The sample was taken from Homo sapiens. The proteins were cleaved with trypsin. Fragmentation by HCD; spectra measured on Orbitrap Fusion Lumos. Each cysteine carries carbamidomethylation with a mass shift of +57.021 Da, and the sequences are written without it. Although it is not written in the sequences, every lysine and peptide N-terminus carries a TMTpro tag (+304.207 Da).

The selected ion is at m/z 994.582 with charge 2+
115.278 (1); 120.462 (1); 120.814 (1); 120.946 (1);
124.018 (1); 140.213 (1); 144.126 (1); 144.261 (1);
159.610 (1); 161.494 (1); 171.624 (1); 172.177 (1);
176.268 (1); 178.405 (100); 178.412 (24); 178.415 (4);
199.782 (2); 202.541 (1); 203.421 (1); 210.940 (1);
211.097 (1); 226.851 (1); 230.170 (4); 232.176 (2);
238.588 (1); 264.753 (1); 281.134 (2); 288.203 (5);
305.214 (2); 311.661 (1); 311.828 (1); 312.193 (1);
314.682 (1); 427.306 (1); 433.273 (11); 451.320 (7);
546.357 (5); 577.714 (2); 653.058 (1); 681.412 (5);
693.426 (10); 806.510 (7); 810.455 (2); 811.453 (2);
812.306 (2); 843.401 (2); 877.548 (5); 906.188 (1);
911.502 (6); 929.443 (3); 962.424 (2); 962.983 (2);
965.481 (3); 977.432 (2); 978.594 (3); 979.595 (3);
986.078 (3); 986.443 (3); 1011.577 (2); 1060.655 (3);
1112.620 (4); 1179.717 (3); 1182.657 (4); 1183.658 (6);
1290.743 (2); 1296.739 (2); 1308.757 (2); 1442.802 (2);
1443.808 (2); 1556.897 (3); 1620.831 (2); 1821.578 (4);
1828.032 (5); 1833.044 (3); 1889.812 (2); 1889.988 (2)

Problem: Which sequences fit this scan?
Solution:
1. QLFIATVTETEK (confidence 99%)

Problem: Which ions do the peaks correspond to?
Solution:
* 433.273 = b1
* 693.426 = b3
* 806.510 = b4
* 451.320 = y1
* 911.502 = y5
* 1183.658 = y8 isotope
* 877.548 = b5
* 546.357 = b2
* 681.412 = y3
* 1182.657 = y8
* 986.078 = precursor-NH3++
* 979.595 = b6 isotope
* 978.594 = b6
* 1443.808 = y10 isotope
* 305.214 = cleaved tag
* 810.455 = y4
* 1442.802 = y10